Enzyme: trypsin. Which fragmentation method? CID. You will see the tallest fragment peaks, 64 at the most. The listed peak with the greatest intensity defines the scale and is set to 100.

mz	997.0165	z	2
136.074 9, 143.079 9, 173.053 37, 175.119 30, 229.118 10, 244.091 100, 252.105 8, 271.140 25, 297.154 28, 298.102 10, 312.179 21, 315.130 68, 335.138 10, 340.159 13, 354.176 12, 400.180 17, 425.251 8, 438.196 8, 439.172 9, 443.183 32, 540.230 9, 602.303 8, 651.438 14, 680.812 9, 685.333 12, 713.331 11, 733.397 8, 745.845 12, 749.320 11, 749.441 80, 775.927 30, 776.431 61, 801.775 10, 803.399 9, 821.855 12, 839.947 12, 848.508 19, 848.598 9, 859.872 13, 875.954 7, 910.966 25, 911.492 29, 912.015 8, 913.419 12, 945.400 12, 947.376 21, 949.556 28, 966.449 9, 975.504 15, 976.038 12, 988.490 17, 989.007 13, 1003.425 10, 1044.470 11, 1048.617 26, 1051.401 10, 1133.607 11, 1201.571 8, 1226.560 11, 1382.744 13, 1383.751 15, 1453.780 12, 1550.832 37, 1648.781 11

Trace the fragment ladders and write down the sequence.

Since the precursor at m/z 997.0165 has charge 2+, its neutral mass is 1992.018 Da.

Start at 19.018 (water plus a proton) and follow the y series from the C-terminus:
y1 175.119: +156.101 = R
y2 312.179: +137.060 = H
y(n) 749.441: +437.262 = an unresolved gap
y(n) 848.508: +99.067 = V
y(n) 949.556: +101.048 = T
y(n) 1048.617: +99.061 = V
y(n) 1382.744: +334.127 = an unresolved gap
y(n) 1453.780: +71.036 = A
y(n) 1550.832: +97.052 = P
What is left from the last y ion to MH+: 442.19 = an unresolved gap

b ladder, starting at 1.007 for a proton, read from the N-terminus:
b(n) 173.053: +172.046 = perhaps D + G (order unknown)
b(n) 244.091: +71.038 = A
b(n) 315.130: +71.039 = A
b(n) 443.183: +128.053 = Q
b(n) 540.230: +97.047 = P
b(n) 945.400: +405.170 = an unresolved gap
b(n) 1044.470: +99.070 = V

Putting the steps together: (172.046 Da)AAQPA(334.127 Da)VTV(437.262 Da)HR. This is not a full sequence.

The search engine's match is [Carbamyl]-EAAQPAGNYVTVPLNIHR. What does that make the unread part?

172.046 = [Carbamyl]-E (calculated 172.048)
334.127 = GNY (calculated 334.128)
437.262 = PLNI (calculated 437.264)
The peptide's calculated mass is 1992.018 Da.

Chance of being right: 90%
Explained peaks: 175.12 = y1; 312.18 = y2; 749.44 = y6; 848.51 = y7; 949.56 = y8; 1048.62 = y9; 1382.74 = y12; 1453.78 = y13; 1550.83 = y14; 775.93 = y14++; 839.95 = y15++; 173.05 = b1; 244.09 = b2; 315.13 = b3; 443.18 = b4; 540.23 = b5; 945.40 = b9; 1044.47 = b10; 1226.56 = b12-H2O; 988.49 = precursor-NH3++; 143.08 = int(AA); 271.14 = int(AAQ); 297.15 = int(AQP); 340.16 = int(PAGN); 354.18 = int(QPAG); 136.07 = imm Y; 1383.75 = y12 isotope